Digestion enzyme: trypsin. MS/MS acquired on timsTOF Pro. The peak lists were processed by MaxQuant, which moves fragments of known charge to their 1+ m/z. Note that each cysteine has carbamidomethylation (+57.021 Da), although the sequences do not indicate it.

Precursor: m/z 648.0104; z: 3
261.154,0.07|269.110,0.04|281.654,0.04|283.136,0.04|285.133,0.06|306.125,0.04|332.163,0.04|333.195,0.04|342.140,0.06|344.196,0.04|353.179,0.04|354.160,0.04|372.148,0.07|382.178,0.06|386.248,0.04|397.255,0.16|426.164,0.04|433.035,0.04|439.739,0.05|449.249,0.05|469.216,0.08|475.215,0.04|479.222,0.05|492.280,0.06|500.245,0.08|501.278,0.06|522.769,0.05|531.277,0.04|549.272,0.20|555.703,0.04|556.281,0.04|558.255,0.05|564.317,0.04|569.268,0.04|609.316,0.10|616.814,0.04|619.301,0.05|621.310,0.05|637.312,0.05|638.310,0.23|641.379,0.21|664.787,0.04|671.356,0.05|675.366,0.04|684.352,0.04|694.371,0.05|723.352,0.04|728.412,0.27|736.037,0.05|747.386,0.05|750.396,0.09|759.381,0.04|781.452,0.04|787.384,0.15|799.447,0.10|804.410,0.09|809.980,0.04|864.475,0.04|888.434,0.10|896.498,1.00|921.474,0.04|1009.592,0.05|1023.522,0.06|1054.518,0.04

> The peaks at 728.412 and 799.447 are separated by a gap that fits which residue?
Subtraction gives 71.035, which matches the residue mass of alanine (A) (71.037).

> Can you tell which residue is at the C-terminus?
Lysine [K].

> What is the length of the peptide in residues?
Number of residues: 17.

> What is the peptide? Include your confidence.
MVLFANQEIPASPFHIK
Reliability: near certain, 99%

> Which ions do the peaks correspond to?
285.133: int FH; 332.163: int SPF; 344.196: b3+; 397.255: y3+; 637.312: int PASPFH; 641.379: y5+; 728.412: y6+; 787.384: b7-NH3+; 799.447: y7+; 804.410: b7+; 896.498: y8+; 1009.592: y9+

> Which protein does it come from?
Filamin-C (Flnc, Q8VHX6), residues 845 to 861.

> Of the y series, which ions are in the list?
y3, y5, y6, y7, y8 and y9.

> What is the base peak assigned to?
Peak at m/z 896.498, assigned y8+: the last 8 residues (PASPFHIK), charge 1+.

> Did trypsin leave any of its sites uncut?
Missed cleavages: none.